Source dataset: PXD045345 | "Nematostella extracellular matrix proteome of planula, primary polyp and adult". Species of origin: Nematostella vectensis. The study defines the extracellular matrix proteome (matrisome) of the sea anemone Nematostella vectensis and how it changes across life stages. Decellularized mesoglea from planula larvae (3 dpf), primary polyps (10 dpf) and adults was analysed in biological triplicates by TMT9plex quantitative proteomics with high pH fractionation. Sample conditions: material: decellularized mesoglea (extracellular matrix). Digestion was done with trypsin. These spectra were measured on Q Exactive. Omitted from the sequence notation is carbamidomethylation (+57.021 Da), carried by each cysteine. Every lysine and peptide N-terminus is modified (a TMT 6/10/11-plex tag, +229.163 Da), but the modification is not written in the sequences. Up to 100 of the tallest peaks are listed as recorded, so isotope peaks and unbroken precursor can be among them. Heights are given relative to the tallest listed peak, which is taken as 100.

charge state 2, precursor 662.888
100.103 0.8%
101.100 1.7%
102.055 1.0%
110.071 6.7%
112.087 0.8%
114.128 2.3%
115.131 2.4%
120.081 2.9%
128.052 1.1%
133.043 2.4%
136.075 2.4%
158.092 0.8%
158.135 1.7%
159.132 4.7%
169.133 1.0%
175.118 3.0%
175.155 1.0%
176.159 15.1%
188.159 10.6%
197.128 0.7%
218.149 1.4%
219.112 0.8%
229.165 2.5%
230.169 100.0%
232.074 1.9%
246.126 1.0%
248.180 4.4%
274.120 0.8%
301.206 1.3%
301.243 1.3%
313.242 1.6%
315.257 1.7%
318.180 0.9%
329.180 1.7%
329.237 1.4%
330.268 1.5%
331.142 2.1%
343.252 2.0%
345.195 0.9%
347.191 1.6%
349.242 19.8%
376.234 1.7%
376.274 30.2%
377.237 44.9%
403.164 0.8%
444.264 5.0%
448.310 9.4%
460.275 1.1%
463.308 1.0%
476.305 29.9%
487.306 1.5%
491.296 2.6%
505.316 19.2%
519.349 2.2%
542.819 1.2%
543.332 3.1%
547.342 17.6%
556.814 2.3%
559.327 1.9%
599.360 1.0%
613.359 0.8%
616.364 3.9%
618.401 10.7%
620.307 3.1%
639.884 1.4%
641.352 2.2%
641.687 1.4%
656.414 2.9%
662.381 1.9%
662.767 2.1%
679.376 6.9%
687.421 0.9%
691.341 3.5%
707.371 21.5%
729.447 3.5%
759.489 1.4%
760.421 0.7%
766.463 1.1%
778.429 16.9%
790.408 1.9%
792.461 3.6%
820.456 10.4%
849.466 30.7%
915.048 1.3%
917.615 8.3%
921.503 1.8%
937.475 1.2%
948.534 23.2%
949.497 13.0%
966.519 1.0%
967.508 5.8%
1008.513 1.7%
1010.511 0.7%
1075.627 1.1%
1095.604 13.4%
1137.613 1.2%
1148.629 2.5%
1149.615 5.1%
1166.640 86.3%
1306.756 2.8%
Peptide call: FVACIEK - confident, 99%
PTMs: only the fixed ones | Calculated mass: 1323.7626 Da | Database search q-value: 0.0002 | From protein: Uncharacterized protein (NEMVEDRAFT_v1g240988, A7RVK1) | Position in protein: 297-303 | Observed mass: 1323.761 Da | Order not fixed by the main ion series: none
Annotated peaks:
ion	m/z
Imm-E	102.055
Imm-F	120.081
Imm-C(cam)	133.043
whole tag	230.169
internal-AC	232.074
internal-CI-CO	246.126
internal-CI	274.120
internal-VAC	331.142
a1	349.242
y1	376.274
b1	377.237
internal-CIE	403.164
a2	448.310
b2	476.305
y2-H2O	487.306
y2	505.316
a3	519.349
b3	547.342
y3	618.401
a4	679.376
b4	707.371
y4-H2O	760.421
y4	778.429
a5	792.461
b5	820.456
y5	849.466
a6	921.503
y6	948.534
b6	949.497